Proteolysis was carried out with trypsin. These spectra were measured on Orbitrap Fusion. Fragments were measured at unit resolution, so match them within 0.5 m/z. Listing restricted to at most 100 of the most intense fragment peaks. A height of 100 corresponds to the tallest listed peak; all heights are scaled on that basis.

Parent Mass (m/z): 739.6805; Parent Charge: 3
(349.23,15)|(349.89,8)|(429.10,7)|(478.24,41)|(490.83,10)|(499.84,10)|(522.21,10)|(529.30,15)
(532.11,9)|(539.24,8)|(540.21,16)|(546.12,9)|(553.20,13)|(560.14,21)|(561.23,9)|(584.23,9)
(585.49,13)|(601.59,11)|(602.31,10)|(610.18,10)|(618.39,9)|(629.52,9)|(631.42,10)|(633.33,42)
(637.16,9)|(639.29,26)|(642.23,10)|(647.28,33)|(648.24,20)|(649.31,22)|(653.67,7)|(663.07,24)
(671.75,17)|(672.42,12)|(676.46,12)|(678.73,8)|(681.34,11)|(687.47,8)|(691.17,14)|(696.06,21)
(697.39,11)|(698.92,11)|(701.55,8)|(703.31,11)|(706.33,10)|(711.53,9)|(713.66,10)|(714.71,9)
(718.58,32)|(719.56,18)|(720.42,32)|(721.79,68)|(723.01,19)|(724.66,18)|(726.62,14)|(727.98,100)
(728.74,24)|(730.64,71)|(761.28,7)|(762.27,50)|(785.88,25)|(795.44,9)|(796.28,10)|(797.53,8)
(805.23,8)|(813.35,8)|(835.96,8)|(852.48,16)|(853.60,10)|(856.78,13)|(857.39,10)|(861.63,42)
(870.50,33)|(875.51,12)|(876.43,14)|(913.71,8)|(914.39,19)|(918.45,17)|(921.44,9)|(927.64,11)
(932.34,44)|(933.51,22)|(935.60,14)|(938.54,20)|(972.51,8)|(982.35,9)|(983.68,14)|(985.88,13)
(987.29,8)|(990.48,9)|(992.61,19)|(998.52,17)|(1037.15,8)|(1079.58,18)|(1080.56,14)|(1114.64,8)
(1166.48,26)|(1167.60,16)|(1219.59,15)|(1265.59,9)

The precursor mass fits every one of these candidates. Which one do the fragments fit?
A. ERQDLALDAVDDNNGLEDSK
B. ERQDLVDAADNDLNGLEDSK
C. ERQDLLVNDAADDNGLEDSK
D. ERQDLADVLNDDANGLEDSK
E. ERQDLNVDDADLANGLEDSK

The peptide is ERQDLVDAADNDLNGLEDSK (B). Matches (b and y ions) = 14 for A, 21 for B, 10 for C, 12 for D and 10 for E.

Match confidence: 99%
Peaks accounted for: 349.23 (y3) | 478.24 (y4) | 499.84 (b9++) | 529.30 (b4) | 610.18 (y11++) | 642.23 (b5) | 671.75 (b12++) | 681.34 (y13++) | 727.98 (b13++) | 762.27 (y7) | 835.96 (y16-H2O++) | 861.63 (b16-H2O++) | 870.50 (b16++) | 875.51 (y8) | 990.48 (y9) | 992.61 (b18++) | 998.52 (b9) | 1219.59 (y11)